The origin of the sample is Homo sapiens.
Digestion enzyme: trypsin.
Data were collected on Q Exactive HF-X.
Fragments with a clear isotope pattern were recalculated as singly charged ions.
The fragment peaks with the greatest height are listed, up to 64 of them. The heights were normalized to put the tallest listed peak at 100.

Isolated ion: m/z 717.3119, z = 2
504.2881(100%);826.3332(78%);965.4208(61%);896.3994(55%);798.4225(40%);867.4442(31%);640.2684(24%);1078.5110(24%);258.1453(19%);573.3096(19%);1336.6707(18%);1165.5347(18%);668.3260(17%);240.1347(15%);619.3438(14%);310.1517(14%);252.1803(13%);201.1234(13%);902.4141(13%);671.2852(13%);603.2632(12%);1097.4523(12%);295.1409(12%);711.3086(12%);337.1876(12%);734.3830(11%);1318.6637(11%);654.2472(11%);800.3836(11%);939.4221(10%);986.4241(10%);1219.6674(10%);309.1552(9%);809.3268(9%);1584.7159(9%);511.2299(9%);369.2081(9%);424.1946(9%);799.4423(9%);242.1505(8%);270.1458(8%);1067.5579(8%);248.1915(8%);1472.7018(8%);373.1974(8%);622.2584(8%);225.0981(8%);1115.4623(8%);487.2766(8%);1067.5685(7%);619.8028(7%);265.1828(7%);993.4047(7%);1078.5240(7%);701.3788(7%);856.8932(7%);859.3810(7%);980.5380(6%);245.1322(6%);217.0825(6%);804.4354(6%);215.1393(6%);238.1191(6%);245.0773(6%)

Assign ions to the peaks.
504.2881: y4
671.2852: y5 +S(ph)
896.3994: y7 +PQ
258.1453: b3 +GLS
487.2766: y4-NH3
573.3096: y5-H3PO4
654.2472: y5-NH3
701.3788: y6-H3PO4
798.4225: y7-H3PO4
965.4208: y8-H3PO4
1078.5110: y9-H3PO4
1165.5347: y10-H3PO4
240.1347: b3-H2O
668.3260: parent-H3PO4++
201.1234: internal-LS

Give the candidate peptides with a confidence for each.
GLSLS(ph)PQS(ph)PPER(+6) (prob. 99%)

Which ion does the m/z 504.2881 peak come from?
At m/z 504.2881 the ion is y4, which denotes the last 4 residues (PPER), charge 1+.

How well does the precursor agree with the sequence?
Computed m/z 717.3121, giving -0.3 ppm error.

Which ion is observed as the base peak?
That's y4 at m/z 504.2881, in other words the last 4 residues (PPER), charge 1+.

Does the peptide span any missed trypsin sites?
No missed sites.